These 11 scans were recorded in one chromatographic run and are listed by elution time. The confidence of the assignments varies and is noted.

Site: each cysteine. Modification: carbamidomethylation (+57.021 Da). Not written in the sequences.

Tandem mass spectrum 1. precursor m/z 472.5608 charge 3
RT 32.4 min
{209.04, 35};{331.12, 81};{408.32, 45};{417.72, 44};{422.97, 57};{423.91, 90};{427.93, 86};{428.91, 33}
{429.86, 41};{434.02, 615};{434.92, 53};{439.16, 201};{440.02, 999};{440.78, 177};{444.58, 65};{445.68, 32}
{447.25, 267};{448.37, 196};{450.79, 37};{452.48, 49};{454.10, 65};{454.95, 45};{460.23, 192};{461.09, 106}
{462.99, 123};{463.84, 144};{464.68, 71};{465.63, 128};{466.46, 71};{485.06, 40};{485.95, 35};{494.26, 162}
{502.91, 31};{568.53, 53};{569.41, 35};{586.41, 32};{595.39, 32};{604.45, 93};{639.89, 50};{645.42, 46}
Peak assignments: 331.12 y3 | 604.45 y12++ | 639.89 y13++ | 209.04 b2 | 460.23 b10++ | 423.91 b13+++ | 494.26 b11-H3PO4++ | 586.41 b13-H3PO4++ | 440.02 prec-H3PO4+++
Top candidate: HAAPAPSAKSS(+79.97)PSK
Certainty: weak
Not ruled out: HAAPAPSAKS(+79.97)SPSK [very weak]; HAAPAPS(+79.97)AKSSPSK [very weak]
The fragments leave the site open.
From protein: Dihydropyrimidinase-related protein 1 (Crmp1, P97427)
Precursor neutral mass: 1414.661 Da

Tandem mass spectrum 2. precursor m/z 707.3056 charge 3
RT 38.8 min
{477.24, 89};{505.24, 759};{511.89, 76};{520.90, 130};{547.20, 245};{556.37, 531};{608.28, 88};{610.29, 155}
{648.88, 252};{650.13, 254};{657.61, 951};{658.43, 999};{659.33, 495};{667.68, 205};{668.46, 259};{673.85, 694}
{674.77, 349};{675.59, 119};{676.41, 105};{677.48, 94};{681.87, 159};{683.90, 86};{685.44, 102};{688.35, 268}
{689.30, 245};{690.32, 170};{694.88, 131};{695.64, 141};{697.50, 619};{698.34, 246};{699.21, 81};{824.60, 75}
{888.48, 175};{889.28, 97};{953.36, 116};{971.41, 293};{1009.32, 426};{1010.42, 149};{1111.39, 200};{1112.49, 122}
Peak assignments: 688.35 y6 | 1009.32 y9 | 505.24 y9++ | 953.36 b11 | 477.24 b11++ | 520.90 b12++ | 1111.39 b13 | 556.37 b13++ | 547.20 b13-H2O++ | 667.68 b16-H3PO4++ or y14-H2O++ | 1010.42 y9 isotope | 1112.49 b13 isotope
Top candidate: EERPGAAGGGASAPGS(+79.97)PDETAR
Certainty: strong
Molecular formula: C81H131N28O37P
Matched intensity: 30%
Backbone bonds with an ion: 4 of 21
From protein: Protocadherin-8 (Pcdh8, Q7TSK3)
Precursor neutral mass: 2118.895 Da
Residues whose order the peaks leave open: E1-A11, P14-S16, P17-R22

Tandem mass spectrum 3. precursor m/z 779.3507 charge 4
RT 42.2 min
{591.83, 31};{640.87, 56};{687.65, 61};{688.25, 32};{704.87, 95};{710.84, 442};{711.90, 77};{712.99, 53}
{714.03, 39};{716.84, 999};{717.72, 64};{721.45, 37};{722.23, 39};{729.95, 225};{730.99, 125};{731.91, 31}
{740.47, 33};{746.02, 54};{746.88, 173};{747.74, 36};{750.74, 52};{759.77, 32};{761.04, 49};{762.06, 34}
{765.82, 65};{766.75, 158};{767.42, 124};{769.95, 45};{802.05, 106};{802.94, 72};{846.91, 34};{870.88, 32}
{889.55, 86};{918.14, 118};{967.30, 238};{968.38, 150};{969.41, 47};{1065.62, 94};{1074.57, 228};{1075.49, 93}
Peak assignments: 889.55 y18++ | 918.14 y19++ | 1074.57 y22++ | 716.84 y22+++ | 967.30 b9 | 870.88 b18++ | 1065.62 y22-H2O++ | 710.84 y22-H2O+++ | 591.83 b12-H3PO4++ | 766.75 y15++ or y24-H2O+++
Top candidate: KLSSSES(+79.97)PAPDTGSSAASGEADTSRPGTQQK
Certainty: weak
Not ruled out: KLS(+79.97)SSESPAPDTGSSAASGEADTSRPGTQQK [very weak]; KLSS(+79.97)SESPAPDTGSSAASGEADTSRPGTQQK [very weak]; KLSSS(+79.97)ESPAPDTGSSAASGEADTSRPGTQQK [very weak]
The fragments leave the site open.
From protein: Kinesin-like protein KIF21A (Kif21a, Q9QXL2)
Precursor neutral mass: 3113.374 Da

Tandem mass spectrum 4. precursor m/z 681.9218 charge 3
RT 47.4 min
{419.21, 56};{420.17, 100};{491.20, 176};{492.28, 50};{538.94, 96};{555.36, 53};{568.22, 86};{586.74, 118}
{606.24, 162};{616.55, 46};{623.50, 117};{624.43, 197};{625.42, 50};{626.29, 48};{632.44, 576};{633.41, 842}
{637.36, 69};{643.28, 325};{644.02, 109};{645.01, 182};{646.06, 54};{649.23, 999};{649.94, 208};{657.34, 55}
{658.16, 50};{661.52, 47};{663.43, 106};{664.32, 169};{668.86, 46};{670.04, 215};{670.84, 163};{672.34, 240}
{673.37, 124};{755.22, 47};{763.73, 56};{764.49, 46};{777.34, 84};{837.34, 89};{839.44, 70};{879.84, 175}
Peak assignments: 420.17 y4 | 491.20 y5 | 606.24 y6 | 837.34 y8 | 419.21 y8++ | 839.44 y15++ | 777.34 b13++ | 555.36 b10-H3PO4++ | 763.73 b14-H3PO4++ | 649.23 prec-H3PO4+++ | 492.28 y5 isotope
Top candidate: AKS(+79.97)PSSDS(+79.97)WTCADASTGR
Certainty: very weak
Not ruled out: AKS(+79.97)PSSDSWT(+79.97)CADASTGR [very weak]; AKS(+79.97)PSS(+79.97)DSWTCADASTGR [very weak]; AKSPSSDS(+79.97)WT(+79.97)CADASTGR [very weak]
The fragments leave the site open.
Precursor neutral mass: 2042.744 Da

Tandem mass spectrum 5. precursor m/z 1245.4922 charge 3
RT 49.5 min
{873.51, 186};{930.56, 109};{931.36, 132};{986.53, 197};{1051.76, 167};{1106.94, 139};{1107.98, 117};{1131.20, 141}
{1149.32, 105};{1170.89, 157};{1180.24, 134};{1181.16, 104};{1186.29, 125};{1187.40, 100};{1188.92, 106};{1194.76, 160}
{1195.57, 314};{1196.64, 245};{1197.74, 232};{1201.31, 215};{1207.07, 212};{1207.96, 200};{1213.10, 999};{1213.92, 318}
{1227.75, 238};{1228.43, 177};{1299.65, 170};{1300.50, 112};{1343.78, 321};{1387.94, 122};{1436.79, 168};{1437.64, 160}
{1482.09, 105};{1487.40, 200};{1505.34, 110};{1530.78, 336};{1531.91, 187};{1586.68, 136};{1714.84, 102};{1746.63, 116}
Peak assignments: 873.51 y14++ | 1051.76 y17++ | 1180.24 y19++ | 1343.78 y23++ | 1436.79 y25++ | 1530.78 y27++ | 1149.32 y30+++ | 1746.63 b16 | 1131.20 y19-H3PO4++ | 1487.40 y26++ or b26++ | 1213.10 prec-H3PO4+++
Top candidate: CEQEQSTGEAQGAEQLQDAEEEKDDS(+79.97)NEEENK
Certainty: strong
Molecular formula: C141H221N42O73PS
Matched intensity: 37%
Backbone bonds with an ion: 8 of 31
From protein: Thioredoxin-related transmembrane protein 4 (Tmx4, Q8C0L0)
Precursor neutral mass: 3733.455 Da
Residues whose order the peaks leave open: C1-E2, Q3-Q5, S6-T7, G8-E9, A10-A13, E14-Q15, Q17-D18, A19-K32

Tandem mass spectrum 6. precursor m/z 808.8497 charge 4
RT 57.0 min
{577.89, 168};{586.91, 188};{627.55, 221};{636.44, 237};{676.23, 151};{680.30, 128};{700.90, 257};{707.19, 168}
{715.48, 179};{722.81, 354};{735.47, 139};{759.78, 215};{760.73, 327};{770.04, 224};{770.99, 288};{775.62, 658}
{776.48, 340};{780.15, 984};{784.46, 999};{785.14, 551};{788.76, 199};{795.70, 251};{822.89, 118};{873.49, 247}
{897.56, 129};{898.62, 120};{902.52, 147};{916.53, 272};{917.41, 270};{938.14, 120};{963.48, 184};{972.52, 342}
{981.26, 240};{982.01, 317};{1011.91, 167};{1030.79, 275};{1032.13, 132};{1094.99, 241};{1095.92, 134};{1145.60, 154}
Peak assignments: 707.19 y5 | 715.48 y12++ | 822.89 y14++ | 873.49 y15++ | 981.26 y17++ | 1030.79 y18++ | 1094.99 y20++ | 1145.60 y21++ | 1011.91 y29+++ | 586.91 b13++ | 636.44 b14++ | 700.90 b15++ | 902.52 b19++ | 938.14 b20++ | 735.47 b16-H2O++ or b23+++ | 784.46 prec-H3PO4++++
Top candidate: KAEGATLSNATGAVESTSQAGDRGS(+79.97)VSS(+79.97)YDR
Certainty: very weak
Not ruled out: KAEGATLSNATGAVESTSQAGDRGS(+79.97)VS(+79.97)SYDR [very weak]; KAEGATLSNATGAVESTSQAGDRGSVS(+79.97)S(+79.97)YDR [very weak]; KAEGATLSNATGAVESTSQAGDRGS(+79.97)VSSY(+79.97)DR [very weak]
The fragments leave the site open.
Precursor neutral mass: 3231.370 Da

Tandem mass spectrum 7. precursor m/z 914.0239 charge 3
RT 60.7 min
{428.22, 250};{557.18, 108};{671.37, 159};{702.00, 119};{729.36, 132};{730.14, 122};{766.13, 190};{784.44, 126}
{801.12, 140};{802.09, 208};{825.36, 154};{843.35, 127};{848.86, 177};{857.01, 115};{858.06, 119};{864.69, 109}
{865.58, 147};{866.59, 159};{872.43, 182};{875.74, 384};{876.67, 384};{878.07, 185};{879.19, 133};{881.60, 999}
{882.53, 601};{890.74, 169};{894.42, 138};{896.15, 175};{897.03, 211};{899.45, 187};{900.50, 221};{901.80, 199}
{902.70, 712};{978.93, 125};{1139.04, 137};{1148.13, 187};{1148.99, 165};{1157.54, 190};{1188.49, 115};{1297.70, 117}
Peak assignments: 428.22 y4 | 557.18 y5 | 671.37 y6 | 784.44 y7 | 899.45 y8 | 702.00 y12++ | 766.13 y13++ | 978.93 b16++ | 1297.70 b22++ | 900.50 y16-H2O++ | 825.36 b7-H3PO4 | 872.43 b15-H3PO4++ | 881.60 prec-H3PO4+++
Top candidate: EKS(+79.97)S(+79.97)DDTTDAQMDEQDLNEPLAK
Certainty: very weak
Not ruled out: EKSS(+79.97)DDTT(+79.97)DAQMDEQDLNEPLAK [very weak]; EKS(+79.97)SDDTT(+79.97)DAQMDEQDLNEPLAK [very weak]; EKSS(+79.97)DDT(+79.97)TDAQMDEQDLNEPLAK [very weak]
The fragments leave the site open.
Precursor neutral mass: 2739.050 Da

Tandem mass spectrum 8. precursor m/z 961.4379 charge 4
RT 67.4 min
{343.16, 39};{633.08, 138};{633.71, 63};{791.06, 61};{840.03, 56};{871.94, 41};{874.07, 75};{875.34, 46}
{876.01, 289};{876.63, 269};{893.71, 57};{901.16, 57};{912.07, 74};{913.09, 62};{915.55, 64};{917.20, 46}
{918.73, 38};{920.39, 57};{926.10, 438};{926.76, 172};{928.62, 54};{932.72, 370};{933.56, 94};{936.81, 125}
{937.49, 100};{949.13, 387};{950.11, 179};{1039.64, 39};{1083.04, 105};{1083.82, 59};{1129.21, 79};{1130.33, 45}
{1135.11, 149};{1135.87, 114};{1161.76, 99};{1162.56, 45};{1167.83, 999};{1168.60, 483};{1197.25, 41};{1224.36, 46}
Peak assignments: 949.13 y17++ | 633.08 y17+++ | 1039.64 y18++ | 1083.04 y19++ | 1197.25 y21++ | 1167.83 y30+++ | 343.16 b4 | 915.55 b9 | 840.03 b15++ | 1161.76 y30-H2O+++ | 791.06 b15-H3PO4++
Top candidate: ATAVPDSLCKT(+79.97)PEDIST(+79.97)PPEGTKPCLQTPVTSER
Certainty: very weak
Not ruled out: ATAVPDSLCKT(+79.97)PEDISTPPEGTKPCLQT(+79.97)PVTSER [very weak]; ATAVPDSLCKT(+79.97)PEDISTPPEGTKPCLQTPVTS(+79.97)ER [very weak]; ATAVPDSLCKT(+79.97)PEDIS(+79.97)TPPEGTKPCLQTPVTSER [very weak]
The fragments leave the site open.
Precursor neutral mass: 3841.722 Da

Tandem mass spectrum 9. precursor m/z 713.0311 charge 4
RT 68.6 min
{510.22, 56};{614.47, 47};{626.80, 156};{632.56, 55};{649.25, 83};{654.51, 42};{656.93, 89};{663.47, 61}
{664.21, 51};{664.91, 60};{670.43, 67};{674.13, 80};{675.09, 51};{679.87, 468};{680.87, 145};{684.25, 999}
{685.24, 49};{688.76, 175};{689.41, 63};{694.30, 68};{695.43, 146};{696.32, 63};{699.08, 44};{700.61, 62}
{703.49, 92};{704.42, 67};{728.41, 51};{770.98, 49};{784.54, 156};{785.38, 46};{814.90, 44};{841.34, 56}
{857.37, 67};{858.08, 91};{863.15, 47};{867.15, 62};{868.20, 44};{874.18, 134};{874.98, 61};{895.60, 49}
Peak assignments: 649.25 y5 | 670.43 b13-H3PO4++ | 784.54 b15-H3PO4++ | 858.08 b16-H3PO4++ | 688.76 prec-H3PO4++++
Top candidate: GAT(+79.97)PAEDDEDKDIDLFGSDEEEEDK
Certainty: weak
Not ruled out: GATPAEDDEDKDIDLFGS(+79.97)DEEEEDK [very weak]
The fragments leave the site open.
From protein: Elongation factor 1-delta (Eef1d, P57776)
Precursor neutral mass: 2848.095 Da

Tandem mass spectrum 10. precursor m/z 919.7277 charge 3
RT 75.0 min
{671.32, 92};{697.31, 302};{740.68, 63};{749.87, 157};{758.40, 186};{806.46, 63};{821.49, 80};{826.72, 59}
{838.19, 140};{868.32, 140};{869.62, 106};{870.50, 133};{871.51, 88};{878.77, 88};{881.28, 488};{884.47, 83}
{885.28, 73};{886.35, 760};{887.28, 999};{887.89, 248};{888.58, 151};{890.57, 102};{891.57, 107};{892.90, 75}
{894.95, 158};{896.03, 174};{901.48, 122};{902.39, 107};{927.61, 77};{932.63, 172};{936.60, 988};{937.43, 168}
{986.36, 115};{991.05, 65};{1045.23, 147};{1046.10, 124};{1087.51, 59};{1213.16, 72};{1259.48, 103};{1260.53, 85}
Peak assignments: 671.32 y6 | 758.40 y7 | 1087.51 y10 | 749.87 y13++ | 806.46 y14++ | 887.89 y15++ | 936.60 y16++ | 886.35 b9 | 1259.48 b12 | 884.47 b16++ | 1213.16 b22++ | 927.61 y16-H2O++ | 868.32 b9-H2O | 826.72 b15-H2O++ | 887.28 prec-H3PO4+++ | 1260.53 b12 isotope
Top candidate: GPPEGSETMPYIDES(+79.97)PTMSPQLSAR
Certainty: weak
Not ruled out: GPPEGSETMPYIDESPTMS(+79.97)PQLSAR [weak]
The fragments leave the site open.
From protein: Active breakpoint cluster region-related protein (Abr, Q5SSL4)
Precursor neutral mass: 2756.161 Da

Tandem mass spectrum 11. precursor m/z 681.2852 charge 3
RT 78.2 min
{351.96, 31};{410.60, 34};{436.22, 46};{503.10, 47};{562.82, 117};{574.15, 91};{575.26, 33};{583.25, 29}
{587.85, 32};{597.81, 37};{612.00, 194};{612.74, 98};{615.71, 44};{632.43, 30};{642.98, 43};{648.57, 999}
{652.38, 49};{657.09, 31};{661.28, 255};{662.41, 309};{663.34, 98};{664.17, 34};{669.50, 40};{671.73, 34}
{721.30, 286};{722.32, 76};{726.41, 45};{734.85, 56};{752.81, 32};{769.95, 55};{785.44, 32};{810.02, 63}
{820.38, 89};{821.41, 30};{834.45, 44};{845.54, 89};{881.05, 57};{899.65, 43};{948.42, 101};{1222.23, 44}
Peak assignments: 503.10 y4 | 574.15 y5 | 721.30 y6 | 820.38 y7 | 410.60 y7++ | 1222.23 b10 | 661.28 b11++ | 734.85 b12++ | 948.42 b16++ | 562.82 b10-H3PO4++ | 612.74 b11-H3PO4++ | 785.44 b14-H3PO4++ | 648.57 prec-H3PO4+++ | 575.26 y5 isotope | 722.32 y6 isotope | 821.41 y7 isotope
Top candidate: DKS(+79.97)DS(+79.97)ETEGLVFAQDLK
Certainty: very weak
Not ruled out: DKSDS(+79.97)ET(+79.97)EGLVFAQDLK [very weak]; DKS(+79.97)DSET(+79.97)EGLVFAQDLK [very weak]
The fragments leave the site open.
From protein: Band 4.1-like protein 1 (Epb41l1, Q9Z2H5)
Precursor neutral mass: 2040.834 Da

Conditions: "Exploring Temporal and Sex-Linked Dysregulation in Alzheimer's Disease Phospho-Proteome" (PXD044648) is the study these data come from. Taxon: Mus musculus. Conditions of this sample: material: hippocampus; time: 9 months of age; extract: TiO2-enriched phosphopeptides. Digested with trypsin. Acquisition: CID on LTQ Orbitrap Elite. Low-resolution MS/MS; allow 0.5 m/z on fragment masses.